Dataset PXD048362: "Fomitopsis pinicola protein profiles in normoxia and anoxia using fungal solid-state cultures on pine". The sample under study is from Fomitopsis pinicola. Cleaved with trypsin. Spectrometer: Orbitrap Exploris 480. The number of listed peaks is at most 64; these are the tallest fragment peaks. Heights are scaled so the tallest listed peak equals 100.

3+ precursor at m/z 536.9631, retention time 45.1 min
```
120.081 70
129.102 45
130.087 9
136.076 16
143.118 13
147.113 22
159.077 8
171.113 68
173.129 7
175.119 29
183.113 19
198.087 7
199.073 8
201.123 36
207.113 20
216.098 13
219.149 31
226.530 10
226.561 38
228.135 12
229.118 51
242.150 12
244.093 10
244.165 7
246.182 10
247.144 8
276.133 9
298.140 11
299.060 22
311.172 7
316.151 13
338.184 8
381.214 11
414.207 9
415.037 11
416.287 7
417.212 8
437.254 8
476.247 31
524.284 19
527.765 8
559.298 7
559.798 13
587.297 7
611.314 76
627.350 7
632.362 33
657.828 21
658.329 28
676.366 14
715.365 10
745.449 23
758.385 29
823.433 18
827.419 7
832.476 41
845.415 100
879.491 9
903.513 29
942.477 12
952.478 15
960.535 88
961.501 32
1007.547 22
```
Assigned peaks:
y1 147.113
y8 879.491
y10 1007.547
b2 247.144
y1-H2O 129.102
y1-NH3 130.087
y2-NH3 201.123
y11-H2O 2+ 559.298
y11-NH3 2+ 559.798
a2 219.149
immonium F 120.081
immonium Y 136.076
Top candidate: VFGAVQGAYADKLAAK
How sure: highly likely, 90%
Monoisotopic mass: 1607.8671 Da
Precursor error: +0.2 ppm
Explained intensity: 21%
Protein match: NAD-binding protein (FOMPIDRAFT_159638, S8FUZ9)
Protein positions: 88-103
Measured neutral mass: 1607.867 Da
Residues whose order the peaks leave open: V1-F2, G3-Q6, G7-A8, Y9-A15
Further peaks fit a co-eluting peptide: LDSFSSVYR/2 at m/z 537.27, with y1 175.119, b2 229.118, b3 316.151, y2 338.184, y3 437.254, y4 524.284, y5 611.314, y6 758.385, y7 845.415